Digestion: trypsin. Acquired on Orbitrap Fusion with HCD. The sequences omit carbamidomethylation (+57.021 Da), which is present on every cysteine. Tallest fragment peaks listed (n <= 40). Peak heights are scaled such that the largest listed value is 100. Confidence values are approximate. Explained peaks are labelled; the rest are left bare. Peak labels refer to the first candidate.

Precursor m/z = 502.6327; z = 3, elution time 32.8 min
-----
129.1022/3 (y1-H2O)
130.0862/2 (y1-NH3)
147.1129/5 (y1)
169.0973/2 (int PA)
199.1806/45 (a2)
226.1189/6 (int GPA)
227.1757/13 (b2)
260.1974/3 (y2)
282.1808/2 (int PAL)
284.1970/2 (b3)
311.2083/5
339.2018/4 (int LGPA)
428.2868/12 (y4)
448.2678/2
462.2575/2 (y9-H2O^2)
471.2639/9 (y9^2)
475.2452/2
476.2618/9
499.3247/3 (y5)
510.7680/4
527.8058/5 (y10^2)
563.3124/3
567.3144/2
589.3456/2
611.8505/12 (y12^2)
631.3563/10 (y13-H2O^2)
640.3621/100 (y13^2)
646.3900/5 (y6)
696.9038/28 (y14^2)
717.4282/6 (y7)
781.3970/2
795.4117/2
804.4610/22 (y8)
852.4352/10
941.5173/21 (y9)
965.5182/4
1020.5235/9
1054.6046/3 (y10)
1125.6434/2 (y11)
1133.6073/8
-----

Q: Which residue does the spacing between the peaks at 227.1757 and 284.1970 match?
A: A difference of 57.0213 is observed; it matches glycine (G), residue mass 57.0215.

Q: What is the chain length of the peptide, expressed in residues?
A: Number of residues: 15.

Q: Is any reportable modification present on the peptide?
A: No modification to report.

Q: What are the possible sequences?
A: LLGPALHSAFAPAIK, almost certain, 99%

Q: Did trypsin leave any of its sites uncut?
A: No.

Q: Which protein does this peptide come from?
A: TIGR04255 family protein (FEAC_19990, A0A0D8FTL0), residues 162 to 176.

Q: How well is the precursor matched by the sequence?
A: The error is -0.2 ppm, given a calculated m/z of 502.6328.